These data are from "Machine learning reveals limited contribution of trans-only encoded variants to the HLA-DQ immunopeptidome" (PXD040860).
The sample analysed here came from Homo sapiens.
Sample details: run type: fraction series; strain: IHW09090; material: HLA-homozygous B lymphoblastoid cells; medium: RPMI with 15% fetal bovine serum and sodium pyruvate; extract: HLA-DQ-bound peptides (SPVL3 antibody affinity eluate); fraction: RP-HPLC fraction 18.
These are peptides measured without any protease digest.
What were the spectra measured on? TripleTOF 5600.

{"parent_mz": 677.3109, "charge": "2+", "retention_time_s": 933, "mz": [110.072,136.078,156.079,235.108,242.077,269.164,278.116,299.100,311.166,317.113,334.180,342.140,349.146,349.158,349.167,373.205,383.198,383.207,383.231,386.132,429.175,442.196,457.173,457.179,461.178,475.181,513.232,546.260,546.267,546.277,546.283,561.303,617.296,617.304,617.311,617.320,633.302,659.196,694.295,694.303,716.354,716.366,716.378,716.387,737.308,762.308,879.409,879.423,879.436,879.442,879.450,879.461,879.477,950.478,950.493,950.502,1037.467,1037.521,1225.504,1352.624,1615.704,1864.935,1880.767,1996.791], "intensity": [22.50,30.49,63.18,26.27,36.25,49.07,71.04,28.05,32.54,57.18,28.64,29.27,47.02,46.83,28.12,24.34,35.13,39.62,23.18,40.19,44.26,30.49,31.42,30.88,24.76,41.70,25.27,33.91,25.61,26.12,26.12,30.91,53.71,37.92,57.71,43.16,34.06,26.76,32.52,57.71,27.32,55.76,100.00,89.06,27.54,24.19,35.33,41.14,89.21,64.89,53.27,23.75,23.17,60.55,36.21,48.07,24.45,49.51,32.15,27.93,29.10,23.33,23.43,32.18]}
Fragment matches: 110.07 Imm-H, 136.08 Imm-Y, 156.08 y1, 242.08 b3-H2O, 269.16 y2, 299.10 b4-H2O, 317.11 b4, 334.18 int AYV, 383.21 y3, 386.13 b5-H2O, 457.17 b6-H2O, 475.18 b6, 546.27 y4, 617.30 y5, 716.38 y6, 737.31 b8, 879.44 y7, 950.48 y8, 1037.52 y9
Shortlist: {"DSGGSAYVAYNIH": "99%"}
Elemental formula: C59H84N16O21 | Monoisotopic mass: 1352.5997 Da | Explained intensity: 34% | Bonds covered: 9 of 12 | Protein: Sorting nexin-17 (SNX17, Q15036) | Location: 14-26 | Taxon: Homo sapiens | Observed mass: 1352.607 Da | Residues whose order the peaks leave open: D1-G4